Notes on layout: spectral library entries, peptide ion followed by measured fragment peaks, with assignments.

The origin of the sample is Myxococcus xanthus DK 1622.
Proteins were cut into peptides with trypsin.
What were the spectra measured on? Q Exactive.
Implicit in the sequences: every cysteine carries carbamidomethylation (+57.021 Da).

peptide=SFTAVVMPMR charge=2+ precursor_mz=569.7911
84.05: 80
84.08: 34
86.10: 462
87.06: 35
101.07: 40
102.06: 41
104.05: 35 [immonium M]
110.07: 139
112.09: 31 [immonium R-NH3]
120.08: 249 [immonium F]
127.09: 30
129.10: 44
136.08: 112
143.12: 45 [int(AV-CO)]
145.10: 103 [int(TA-CO)]
155.08: 34 [int(TA-H2O)]
157.13: 75
158.09: 28 [y1-NH3]
162.09: 44
171.11: 29 [int(AV)]
171.15: 48 [int(VV-CO)]
173.09: 209 [int(TA)]
173.13: 47
175.12: 298 [y1]
181.11: 28
185.13: 47
187.14: 32
199.14: 35 [int(VV)]
201.11: 29 [int(MP-CO)]
201.12: 49
207.11: 999 [a2]
209.10: 131
229.10: 27 [int(MP)]
231.11: 40 [int(FT-H2O)]
235.11: 393 [b2]
237.12: 42
243.13: 34
246.16: 28
249.12: 40 [int(FT)]
254.15: 60 [int(TAV-H2O)]
272.16: 78 [int(TAV)]
290.15: 36
292.13: 32
296.16: 34
318.14: 333 [b3-H2O]
336.16: 148 [b3]
344.17: 27
361.19: 149
371.17: 42
386.19: 213 [y3-NH3]
389.18: 258 [b4-H2O]
403.21: 270 [y3]
407.19: 86 [b4]
485.28: 107
488.25: 55 [b5-H2O]
506.26: 38 [b5]
517.22: 42
534.25: 380 [y4]
552.26: 54
600.30: 29
633.32: 798 [y5]
732.39: 495 [y6]
803.43: 310 [y7]
904.47: 348 [y8]
Certainty: 0.99

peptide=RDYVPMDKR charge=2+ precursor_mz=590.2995
84.08: 82 [immonium K-NH3]
86.10: 57
97.22: 13
110.07: 85
112.09: 69 [immonium R-NH3]
115.09: 15
129.10: 125
130.09: 19
147.11: 25
157.11: 52 [y1-H2O]
158.09: 46 [y1-NH3]
175.12: 603 [y1]
216.10: 14
226.12: 17
235.12: 18
243.13: 21
244.09: 46
244.13: 17 [int(DK)]
255.11: 16 [b2-NH3]
272.13: 63 [b2]
285.20: 16 [y2-H2O]
286.19: 45 [y2-NH3]
303.21: 999 [y2]
330.14: 57
344.13: 14 [int(PMD)]
347.17: 136
416.14: 16
449.23: 16
497.75: 54
534.27: 26 [b4]
555.21: 15
572.25: 20
573.22: 222
581.30: 15 [prec-H2O++]
581.79: 102 [prec-NH3++]
594.31: 15
643.38: 20
646.33: 49 [y5]
745.40: 16 [y6]
762.35: 17 [b6]
805.40: 43
815.44: 18
860.36: 47 [b7-NH3]
877.39: 527 [b7]
908.46: 16 [y7]
1005.49: 51 [b8]
1023.48: 15 [y8]
Certainty: 0.99

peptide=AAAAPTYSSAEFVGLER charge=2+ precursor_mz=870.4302
120.08: 14 [immonium F]
129.10: 43
136.08: 90 [immonium Y]
141.10: 41 [int(AP-CO)]
143.08: 360 [b2]
169.10: 254 [int(AP)]
171.11: 126 [int(GL)]
175.12: 119 [y1]
181.10: 88 [int(PT-H2O)]
199.11: 170 [int(PT)]
214.12: 999 [b3]
233.13: 17
235.15: 14
237.12: 15 [int(TY-CO)]
240.13: 76 [int(AAP)]
242.11: 43
242.15: 34
257.14: 14
257.16: 192 [a4]
265.12: 17 [int(TY)]
270.14: 34 [int(APT)]
285.16: 162 [b4]
304.16: 31 [y2]
311.17: 37 [int(AAAP)]
329.18: 14
332.16: 35
344.16: 82 [int(PTY-H2O)]
362.17: 43 [int(PTY)]
382.21: 42 [b5]
403.20: 36
431.19: 15
433.21: 15 [int(APTY)]
449.20: 38 [int(PTYS)]
474.27: 137 [y4]
573.33: 64 [y5]
575.28: 14
719.35: 39 [y13-H2O++]
720.40: 118 [y6]
728.36: 196 [y13++]
736.31: 13
763.88: 14 [y14++]
849.45: 132 [y7]
920.48: 125 [y8]
1007.52: 193 [y9]
1076.54: 15 [y10-H2O]
1077.55: 72
1078.56: 81
1094.54: 400 [y10]
1148.59: 15
1149.60: 46
1165.55: 50
1185.58: 13
1200.59: 17
1236.58: 16
1248.65: 16
1257.61: 247 [y11]
1340.64: 14 [y12-H2O]
1358.66: 125 [y12]
1368.63: 15
1369.65: 29
1437.70: 31 [y13-H2O]
1438.71: 38 [y13-H2O M+1]
1455.71: 822 [y13]
1526.76: 38 [y14]
Certainty: 0.99

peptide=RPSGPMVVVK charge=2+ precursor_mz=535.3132
84.08: 402 [immonium K-NH3]
86.10: 525
110.07: 87
112.09: 32 [immonium R-NH3]
115.09: 33
120.08: 62
129.10: 617 [y1-H2O]
129.11: 26 [a1]
130.09: 479 [y1-NH3]
130.10: 25
136.08: 62
147.11: 999 [y1]
157.11: 110
157.13: 616
157.15: 25
171.15: 79 [int(VV-CO)]
173.09: 80
175.12: 65
183.08: 22
183.15: 30
185.13: 400
187.13: 53
199.14: 63 [int(VV)]
200.10: 56
201.09: 72
218.15: 33
227.10: 23
227.47: 29
228.17: 97 [y2-H2O]
246.16: 21
246.18: 496 [y2]
246.20: 27
248.14: 22 [b5++]
256.17: 75
260.20: 20
299.66: 29
310.18: 24
313.66: 32 [b6++]
317.11: 23
345.25: 68 [y3]
363.19: 246 [b7++]
365.22: 26 [y7++]
366.22: 61
412.73: 57 [b8++]
537.28: 20
596.30: 30
626.31: 429 [b6]
643.31: 58
682.32: 59
683.32: 118
684.33: 120
697.38: 223 [a7]
725.38: 797 [b7]
753.35: 61
760.44: 27
779.42: 25
796.45: 399 [a8]
812.37: 28
813.37: 80
824.44: 659 [b8]
883.40: 121
884.40: 248
895.51: 257 [y9-H2O]
923.51: 232 [b9]
Certainty: 0.99